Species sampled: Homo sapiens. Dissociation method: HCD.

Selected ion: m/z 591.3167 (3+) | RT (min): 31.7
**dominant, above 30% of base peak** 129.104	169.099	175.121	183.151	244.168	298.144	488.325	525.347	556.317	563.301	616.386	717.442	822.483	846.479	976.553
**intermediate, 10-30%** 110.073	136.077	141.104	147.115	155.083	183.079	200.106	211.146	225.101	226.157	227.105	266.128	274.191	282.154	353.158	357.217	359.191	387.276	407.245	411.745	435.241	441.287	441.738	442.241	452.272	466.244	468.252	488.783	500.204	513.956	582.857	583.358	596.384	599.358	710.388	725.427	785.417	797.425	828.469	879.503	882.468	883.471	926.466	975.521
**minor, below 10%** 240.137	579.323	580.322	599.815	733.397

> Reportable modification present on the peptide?
Yes. The peptide carries the following: carbamylation on the N-terminus.

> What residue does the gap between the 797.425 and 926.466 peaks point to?
The match is glutamate (E): gap 129.041, residue mass 129.043.

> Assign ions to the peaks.
175.121 is y1+, 274.191 is y2+, 387.276 is y3+, 488.325 is y4+, 616.386 is y5+, 717.442 is y6+, 846.479 is y7+, 975.521 is y8+, 556.317 is b4+, 797.425 is b7+, 926.466 is b8+, 599.358 is y5-NH3+, 828.469 is y7-H2O+, 599.815 is y11-H2O++, 357.217 is internal-KLD, 500.204 is internal-PGSEE

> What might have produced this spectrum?
  (carb)-RKLDPGSEETQTLVR (confidence 98%)

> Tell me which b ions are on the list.
b4, b7 and b8.

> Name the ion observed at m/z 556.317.
mz=556.317; ion=b4+; description=the first 4 residues (RKLD), charge 1+

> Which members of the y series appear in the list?
y1, y2, y3, y4, y5, y6, y7 and y8.

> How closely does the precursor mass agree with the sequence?
Theoretical m/z 591.3148; mass error +3.3 ppm.